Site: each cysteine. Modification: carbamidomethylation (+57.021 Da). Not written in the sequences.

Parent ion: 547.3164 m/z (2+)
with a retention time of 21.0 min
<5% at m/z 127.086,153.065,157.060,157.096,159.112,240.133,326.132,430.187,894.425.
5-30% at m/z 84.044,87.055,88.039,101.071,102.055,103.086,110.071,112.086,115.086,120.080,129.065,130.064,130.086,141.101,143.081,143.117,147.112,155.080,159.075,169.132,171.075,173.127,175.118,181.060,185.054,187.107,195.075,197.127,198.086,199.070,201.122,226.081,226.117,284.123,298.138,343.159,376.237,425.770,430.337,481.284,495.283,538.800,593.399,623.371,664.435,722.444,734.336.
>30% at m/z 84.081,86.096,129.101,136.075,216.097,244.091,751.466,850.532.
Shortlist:
1. NEVSAYLK(me3)K, good
PTMs: trimethylation on K8
Elemental formula: C50H84N12O15
Theoretical neutral mass: 1092.6179 Da
Bonds covered: 6 of 8
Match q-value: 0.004
Organism: Phaeodactylum tricornutum
Order not fixed by the main ion series: N1-E2, L7-K8
Annotated peaks: 751.466 y6, 244.091 b2, 86.096 imm. L/I, 84.081 imm. K-NH3, 129.101 y1-H2O, 216.097 a2, 850.532 y7, 136.075 imm. Y, 84.044 imm. E-H2O, 226.081 b2-H2O, 343.159 b3, 102.055 imm. E, 664.435 y5, 593.399 y4, 425.770 y7 2+, 87.055 a1, 130.086 y1-NH3, 147.112 y1, 376.237 y6 2+, 430.337 y3, 538.800 prec-NH3 2+, 187.107 int(VS), 159.075 int(SA), 481.284 y8-H2O 2+, 430.187 b4, 159.112 int(VS-CO), 326.132 b3-NH3

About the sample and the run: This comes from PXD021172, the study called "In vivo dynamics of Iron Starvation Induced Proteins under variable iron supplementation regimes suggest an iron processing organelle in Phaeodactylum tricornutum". Source species: Phaeodactylum tricornutum. The sample: material: cells. The proteins underwent trypsin digestion. Acquired on Q Exactive Plus.